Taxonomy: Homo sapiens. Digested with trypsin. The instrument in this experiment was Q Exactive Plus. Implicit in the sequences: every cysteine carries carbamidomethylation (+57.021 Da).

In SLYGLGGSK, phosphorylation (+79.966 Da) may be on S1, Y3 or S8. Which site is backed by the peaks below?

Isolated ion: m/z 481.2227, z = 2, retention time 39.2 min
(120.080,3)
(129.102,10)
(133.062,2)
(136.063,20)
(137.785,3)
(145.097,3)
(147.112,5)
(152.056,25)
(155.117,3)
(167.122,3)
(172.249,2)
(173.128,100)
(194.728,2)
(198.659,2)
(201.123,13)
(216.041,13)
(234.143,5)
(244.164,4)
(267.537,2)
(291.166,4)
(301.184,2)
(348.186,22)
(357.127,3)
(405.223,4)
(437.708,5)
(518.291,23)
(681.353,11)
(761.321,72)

ion(s): b2 at 201.123, y8^2 at 437.708 and y7 at 761.321 | fits: Y3 | does not fit: S1. For y2 at 234.143, y4 at 348.186 and y6 at 518.291, Y3 gives a match and placement on S8 gives none. SLY(+79.97)GLGGSK, with Y3 as the site.

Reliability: 0.99
Peak annotations: 129.102 [y1-H2O], 147.112 [y1], 173.128 [a2], 201.123 [b2], 216.041 [imm Y(ph)], 234.143 [y2], 291.166 [y3], 348.186 [y4], 437.708 [y8^2], 518.291 [y6], 761.321 [y7]